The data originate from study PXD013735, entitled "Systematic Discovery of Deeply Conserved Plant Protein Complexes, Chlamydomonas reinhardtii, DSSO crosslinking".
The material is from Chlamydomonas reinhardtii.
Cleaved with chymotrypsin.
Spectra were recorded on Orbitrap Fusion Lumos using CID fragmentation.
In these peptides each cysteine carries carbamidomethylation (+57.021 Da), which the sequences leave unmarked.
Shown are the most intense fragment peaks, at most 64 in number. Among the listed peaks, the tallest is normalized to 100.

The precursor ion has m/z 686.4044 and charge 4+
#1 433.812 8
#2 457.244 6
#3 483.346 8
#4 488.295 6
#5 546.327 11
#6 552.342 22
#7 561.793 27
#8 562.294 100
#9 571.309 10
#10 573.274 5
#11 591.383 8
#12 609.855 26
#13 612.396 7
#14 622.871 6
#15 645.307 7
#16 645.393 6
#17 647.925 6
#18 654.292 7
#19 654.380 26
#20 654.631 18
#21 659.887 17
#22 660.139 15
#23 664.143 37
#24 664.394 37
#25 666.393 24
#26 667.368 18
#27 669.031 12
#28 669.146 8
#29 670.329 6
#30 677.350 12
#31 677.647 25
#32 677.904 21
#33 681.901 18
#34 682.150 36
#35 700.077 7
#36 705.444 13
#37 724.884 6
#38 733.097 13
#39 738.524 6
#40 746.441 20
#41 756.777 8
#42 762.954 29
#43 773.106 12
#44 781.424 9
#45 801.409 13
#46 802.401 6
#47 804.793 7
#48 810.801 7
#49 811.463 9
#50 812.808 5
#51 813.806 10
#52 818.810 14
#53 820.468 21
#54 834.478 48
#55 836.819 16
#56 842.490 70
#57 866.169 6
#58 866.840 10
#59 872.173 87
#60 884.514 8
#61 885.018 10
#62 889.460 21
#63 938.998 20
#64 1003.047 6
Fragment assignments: 433.812 b8++; 483.346 b9++; 488.295 y10++; 546.327 y6; 552.342 y11++; 591.383 b11++; 609.855 y12++; 645.393 y7; 647.925 b12++; 654.380 y25++++; 654.631 y25++++ iso1; 666.393 b18+++; 667.368 y13++; 669.031 y19+++; 681.901 parent-H2O++++; 682.150 parent-NH3++++; 700.077 b19+++; 705.444 b13++; 724.884 y14++; 733.097 b20+++; 738.524 b7; 746.441 y8; 756.777 b21+++; 762.954 b14++; 773.106 y22+++; 781.424 y15++; 810.801 y23+++; 811.463 b15-H2O++; 818.810 b23+++; 820.468 b15++; 834.478 y24+++; 842.490 b24+++; 872.173 y25+++; 884.514 b16++; 885.018 b16++ iso1; 889.460 y17++; 938.998 y18++; 1003.047 y19++
Peptide call: KLAIAIKKVSELDDDKTKTVASVAKA
Estimated confidence: 99%
Also possible: none
Modified residues: none; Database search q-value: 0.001; Taxon: Chlamydomonas reinhardtii; Cleavage: one end was not made by the enzyme; Order not shown by the fragments: A5-K7, S10-E11, T17-K18, S22-V23, K25-A26